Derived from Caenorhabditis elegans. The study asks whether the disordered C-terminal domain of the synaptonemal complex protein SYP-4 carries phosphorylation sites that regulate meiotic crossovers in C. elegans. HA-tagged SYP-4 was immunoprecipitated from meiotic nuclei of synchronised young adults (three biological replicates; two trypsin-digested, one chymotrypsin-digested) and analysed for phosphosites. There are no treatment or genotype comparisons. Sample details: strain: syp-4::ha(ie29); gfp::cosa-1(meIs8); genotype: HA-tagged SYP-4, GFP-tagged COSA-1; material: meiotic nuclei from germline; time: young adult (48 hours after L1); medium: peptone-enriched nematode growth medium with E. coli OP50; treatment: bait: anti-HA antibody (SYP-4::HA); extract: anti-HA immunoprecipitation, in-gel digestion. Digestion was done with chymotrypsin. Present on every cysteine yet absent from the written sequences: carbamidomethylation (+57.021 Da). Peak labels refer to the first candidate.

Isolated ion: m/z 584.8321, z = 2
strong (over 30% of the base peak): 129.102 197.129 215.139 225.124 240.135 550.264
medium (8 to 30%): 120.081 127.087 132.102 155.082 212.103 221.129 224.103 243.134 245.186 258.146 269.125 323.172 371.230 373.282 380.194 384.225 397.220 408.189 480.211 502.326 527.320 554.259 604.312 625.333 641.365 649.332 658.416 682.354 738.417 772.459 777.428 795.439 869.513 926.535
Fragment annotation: [(127.087, "GP-CO internal"), (132.102, "y1"), (155.082, "GP internal"), (212.103, "PN internal"), (215.139, "a2"), (225.124, "b2-H2O"), (240.135, "EK-H2O internal"), (243.134, "b2"), (245.186, "y2"), (258.146, "EK internal"), (269.125, "GPN internal"), (371.230, "EKI internal"), (373.282, "y3"), (502.326, "y4"), (550.264, "b6-H2O"), (625.333, "PNGVEK internal"), (649.332, "b7-H2O"), (658.416, "y6"), (772.459, "y7"), (869.513, "y8"), (926.535, "y9")]
Candidate sequences:
1) ELGPNGVEKIL (0.99)
PTMs: none
Chemical formula: C52H89N13O17
Calculated mass: 1167.6499 Da
Error: -0.2 ppm
Share of listed intensity explained: 59%
Cleavages seen: 8 of 10
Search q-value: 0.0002
Protein: Malate dehydrogenase, mitochondrial (mdh-2, O02640)
Residues: 297-307
Taxon: Caenorhabditis elegans
Termini: one end was not made by the enzyme